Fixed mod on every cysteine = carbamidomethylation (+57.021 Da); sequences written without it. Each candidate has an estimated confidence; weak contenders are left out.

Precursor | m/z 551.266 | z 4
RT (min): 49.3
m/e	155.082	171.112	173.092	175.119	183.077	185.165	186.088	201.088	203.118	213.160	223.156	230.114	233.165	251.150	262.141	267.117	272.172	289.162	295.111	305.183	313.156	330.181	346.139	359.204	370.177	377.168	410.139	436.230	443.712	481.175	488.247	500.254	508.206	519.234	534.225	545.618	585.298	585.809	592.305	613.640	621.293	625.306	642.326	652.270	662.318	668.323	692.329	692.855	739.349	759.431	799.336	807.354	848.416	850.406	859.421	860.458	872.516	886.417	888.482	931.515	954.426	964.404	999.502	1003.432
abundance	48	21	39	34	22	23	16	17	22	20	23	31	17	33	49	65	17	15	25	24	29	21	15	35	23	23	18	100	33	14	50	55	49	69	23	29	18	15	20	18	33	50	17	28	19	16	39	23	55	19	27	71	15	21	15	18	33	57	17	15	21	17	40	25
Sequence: EAYGM(ox)HLTNGILFNHESPR
Est. probability: 0.99
Modifications: oxidation on M5
Chemical formula: C96H144N28O30S
Calculated mass: 2201.0324 Da
Bond coverage: 13 of 18
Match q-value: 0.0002
Precursor neutral mass: 2201.035 Da
Residues the ladder does not order: E1-A2, G4-M5, H6-L7, N9-I11
Matched peaks: a(2) at 173.09 | y(1) at 175.12 | b(2)-H2O at 183.08 | b(2) at 201.09 | y(2) at 272.17 | y(5)++ at 313.16 | b(3)-H2O at 346.14 | y(3) at 359.20 | y(6)++ at 370.18 | y(7)++ at 443.71 | y(4) at 488.25 | y(8)++ at 500.25 | y(14)+++ at 545.62 | y(16)+++ at 613.64 | y(5) at 625.31 | y(11)++ at 642.33 | y(12)++ at 692.86 | y(6) at 739.35 | y(7) at 886.42 | y(8) at 999.50
Probable co-eluting peptide: M(ox)FDAIMDDK (2+, m/z 551.23): y(2) at 262.14 | b(2) at 295.11 | y(3) at 377.17 | b(3) at 410.14 | b(4) at 481.18 | y(4) at 508.21 | y(5) at 621.29 | y(6) at 692.33 | y(7) at 807.35 | y(8) at 954.43

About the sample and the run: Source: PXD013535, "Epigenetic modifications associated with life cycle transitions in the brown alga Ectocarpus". Species: Ectocarpus siliculosus. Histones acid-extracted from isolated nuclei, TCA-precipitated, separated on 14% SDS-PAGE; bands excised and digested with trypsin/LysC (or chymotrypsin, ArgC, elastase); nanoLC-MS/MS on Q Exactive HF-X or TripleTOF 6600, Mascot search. Recorded for this sample: strain: Ec32; material: histones from isolated nuclei; extract: acid-extracted histones, SDS-PAGE gel band, protease digest. The protease here was trypsin. MS2 spectra: HCD, acquired on Q Exactive HF-X.